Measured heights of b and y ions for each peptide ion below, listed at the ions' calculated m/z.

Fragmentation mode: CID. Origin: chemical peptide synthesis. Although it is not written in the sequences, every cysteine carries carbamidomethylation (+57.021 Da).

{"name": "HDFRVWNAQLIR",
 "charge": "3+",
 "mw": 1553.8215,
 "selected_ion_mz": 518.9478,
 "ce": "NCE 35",
 "x": [175.1190,201.1472,253.0931,265.1765,278.6350,288.2030,328.1692,400.1616,401.2871,421.2088,450.7561,478.2303,500.2903,529.3456,577.7781,578.3409,600.3828,634.3202,651.8751,655.3311,690.8622,709.3886,714.4257,841.4104,900.5050,955.4533,999.5734,1026.4905,1154.5490,1267.6331],
 "i": [3,1,10,1,3,1,1,1,5,3,1,6,11,4,18,18,9,18,100,2,6,98,10,1,1,1,1,1,1,1],
 "annotation": ["y_1","y_3(2+)","b_2","y_4(2+)","b_4(2+)","y_2","b_5(2+)","b_3","y_3","b_6(2+)","y_7(2+)","b_7(2+)","y_8(2+)","y_4","b_9(2+)","y_9(2+)","y_5","b_10(2+)","y_10(2+)","b_5","b_11(2+)","y_11(2+)","y_6","b_6","y_7","b_7","y_8","b_8","b_9","b_10"]}

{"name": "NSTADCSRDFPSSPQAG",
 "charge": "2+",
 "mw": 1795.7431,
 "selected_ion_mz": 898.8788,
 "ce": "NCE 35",
 "x": [275.1350,303.1299,372.1878,374.1670,459.2198,489.1940,504.1960,531.2542,546.2518,577.7302,626.2566,643.3046,649.2246,654.7855,712.2990,713.2886,736.2567,747.8175,761.8150,790.3730,798.3414,825.8443,841.8574,861.3629,892.3577,905.4000,1007.3847,1061.5011,1148.5331,1154.4531,1251.5059,1308.5637,1338.5380,1423.5907,1425.5699,1494.6278,1522.6227,1595.6754,1650.6813],
 "i": [1,1,26,1,6,2,1,1,1,1,2,73,1,1,1,1,1,2,1,10,3,19,1,47,1,1,10,4,4,100,4,5,11,5,52,3,1,1,1],
 "annotation": ["y_3","b_3","y_4","b_4","y_5","b_5","b_9(2+)","y_10(2+)","y_6","b_10(2+)","b_11(2+)","y_7","b_6","y_12(2+)","y_13(2+)","b_13(2+)","b_7","y_14(2+)","b_14(2+)","y_8","y_15(2+)","b_15(2+)","y_16(2+)","b_16(2+)","b_8","y_9","b_9","y_10","y_11","b_10","b_11","y_12","b_12","y_13","b_13","y_14","b_14","y_15","b_15"]}

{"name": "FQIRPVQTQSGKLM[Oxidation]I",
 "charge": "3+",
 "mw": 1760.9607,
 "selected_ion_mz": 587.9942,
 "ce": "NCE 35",
 "x": [273.1634,276.1343,279.1373,289.1725,321.6897,371.2239,389.2183,392.2214,396.7178,435.2532,447.2417,485.7771,511.2710,520.3163,545.3195,549.8063,560.8052,577.3378,593.3224,609.3315,621.8331,642.3722,664.3698,685.8806,687.3821,741.4406,742.4226,743.9241,792.4284,807.9534,815.9403,869.4992,893.4761,970.5469,1021.5347,1098.6055,1185.6375,1217.6559,1242.6589],
 "i": [1,25,2,1,1,3,7,2,4,19,14,33,7,4,19,46,14,43,1,7,2,1,53,2,24,12,12,100,12,6,33,18,14,6,1,1,1,1,1],
 "annotation": ["b_4(2+)","b_2","y_2","y_5(2+)","b_5(2+)","b_6(2+)","b_3","y_3","y_7(2+)","b_7(2+)","y_8(2+)","b_8(2+)","y_9(2+)","y_4","b_4","b_9(2+)","y_10(2+)","y_5","b_10(2+)","y_11(2+)","b_11(2+)","b_5","y_6","b_12(2+)","y_12(2+)","b_6","b_13(2+)","y_13(2+)","y_7","y_14(2+)","b_14(2+)","b_7","y_8","b_8","y_9","b_9","b_10","y_11","b_11"]}

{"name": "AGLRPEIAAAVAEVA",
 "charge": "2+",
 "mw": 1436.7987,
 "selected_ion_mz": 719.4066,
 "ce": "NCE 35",
 "x": [242.1499,318.1660,369.2189,389.2031,398.2510,440.2560,475.7745,488.2715,495.3038,525.3087,559.3086,560.8273,624.3464,625.3486,630.3457,655.3774,674.8828,683.8881,701.3828,737.4304,808.4676,814.4669,879.5047,943.5095,950.5418,1040.5623,1049.6102,1120.6473,1196.6633,1249.6899,1309.7474,1348.7583,1366.7689],
 "i": [1,1,1,2,1,1,2,2,1,8,5,11,9,59,25,4,100,13,25,1,3,2,2,1,4,1,8,4,1,3,1,1,1],
 "annotation": ["b_3","y_3","b_7(2+)","y_4","b_4","b_9(2+)","b_10(2+)","y_5","b_5","b_11(2+)","y_6","b_12(2+)","b_6","b_13(2+)","y_7","y_13(2+)","b_14(2+)","y_14(2+)","y_8","b_7","b_8","y_9","b_9","y_10","b_10","y_11","b_11","b_12","y_12","b_13","y_13","b_14","y_14"]}

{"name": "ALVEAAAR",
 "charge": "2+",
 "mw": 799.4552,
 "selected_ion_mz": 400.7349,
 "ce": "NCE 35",
 "x": [175.1190,185.1284,194.6188,246.1561,259.1401,284.1969,308.6743,317.1932,365.2163,388.2303,413.2395,484.2766,517.2729,555.3137,616.3413,626.3508,729.4254],
 "i": [5,47,1,8,1,29,66,15,6,28,10,10,66,8,100,3,1],
 "annotation": ["y_1","b_2","y_4(2+)","y_2","y_5(2+)","b_3","y_6(2+)","y_3","y_7(2+)","y_4","b_4","b_5","y_5","b_6","y_6","b_7","y_7"]}

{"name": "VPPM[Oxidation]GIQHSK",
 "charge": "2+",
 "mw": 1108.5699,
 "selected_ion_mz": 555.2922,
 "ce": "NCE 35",
 "x": [197.1284,234.1448,294.1812,335.1876,371.2037,408.7053,438.7234,441.2166,457.2317,482.2395,498.2381,499.2623,505.7580,611.3221,612.3464,669.3679,739.3807,816.4033,876.4396,913.4560,963.4717,1010.5088],
 "i": [6,1,1,1,2,1,1,2,35,2,1,2,100,2,1,3,2,1,2,46,1,1],
 "annotation": ["b_2","y_2","b_3","y_6(2+)","y_3","y_7(2+)","b_8(2+)","b_4","y_8(2+)","b_9(2+)","b_5","y_4","y_9(2+)","b_6","y_5","y_6","b_7","y_7","b_8","y_8","b_9","y_9"]}

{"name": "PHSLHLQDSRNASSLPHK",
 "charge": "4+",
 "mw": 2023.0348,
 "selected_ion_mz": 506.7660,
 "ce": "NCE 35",
 "x": [147.1128,191.1159,191.4362,218.1212,223.4624,229.1309,235.1190,247.6579,284.1717,285.1557,286.6506,291.1739,310.1594,322.1510,337.1894,339.1700,343.1927,366.2001,370.2085,381.2245,391.2037,404.5424,407.2219,427.2299,429.2180,435.2350,447.2286,452.8971,464.7354,481.9078,484.9233,510.9185,530.6096,548.7965,568.3043,572.2939,580.9641,581.3406,586.3020,597.3150,606.3100,626.6503,643.0013,643.3234,668.3726,670.3393,685.3780,726.8813,739.4097,765.8740,813.4366,822.4161,851.9528,853.4526,928.4636,1171.5967],
 "i": [2,1,1,1,2,2,27,2,1,2,11,1,1,1,2,2,10,2,3,8,9,2,10,4,5,6,5,17,58,3,98,5,17,68,6,22,13,13,6,100,24,16,53,53,9,29,5,18,3,5,20,38,2,2,2,1],
 "annotation": ["y_1","y_3(2+)","b_5(3+)","b_4(2+)","y_6(3+)","b_6(3+)","b_2","y_4(2+)","y_2","y_8(3+)","b_5(2+)","y_5(2+)","b_8(3+)","b_3","y_9(3+)","b_9(3+)","b_6(2+)","y_10(3+)","y_7(2+)","y_3","b_10(3+)","y_11(3+)","b_7(2+)","y_8(2+)","b_11(3+)","b_4","y_12(3+)","b_12(3+)","b_8(2+)","b_13(3+)","y_13(3+)","b_14(3+)","y_14(3+)","y_10(2+)","y_15(3+)","b_5","b_16(3+)","y_5","b_10(2+)","y_16(3+)","y_11(2+)","b_17(3+)","y_17(3+)","b_11(2+)","y_6","y_12(2+)","b_6","y_13(2+)","y_7","b_14(2+)","b_7","b_15(2+)","y_15(2+)","y_8","b_8","b_10"]}

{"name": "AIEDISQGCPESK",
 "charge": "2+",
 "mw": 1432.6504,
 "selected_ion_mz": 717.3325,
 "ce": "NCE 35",
 "x": [234.1448,314.1711,339.1498,363.1874,403.1791,429.1980,446.6951,460.2402,503.2371,542.2820,560.7506,620.2708,625.2719,629.3141,677.2923,681.8139,757.3727,805.3509,814.3941,892.3829,974.4247,1005.4670,1071.4775,1120.4939,1200.5201,1249.5365,1287.5521],
 "i": [9,4,1,1,1,20,1,96,2,36,1,26,36,16,63,9,17,26,13,100,66,11,2,18,13,9,10],
 "annotation": ["y_2","b_3","y_6(2+)","y_3","y_7(2+)","b_4","y_8(2+)","y_4","y_9(2+)","b_5","y_10(2+)","y_5","y_11(2+)","b_6","y_6","y_12(2+)","b_7","y_7","b_8","y_8","b_9","y_9","b_10","y_10","b_11","y_11","b_12"]}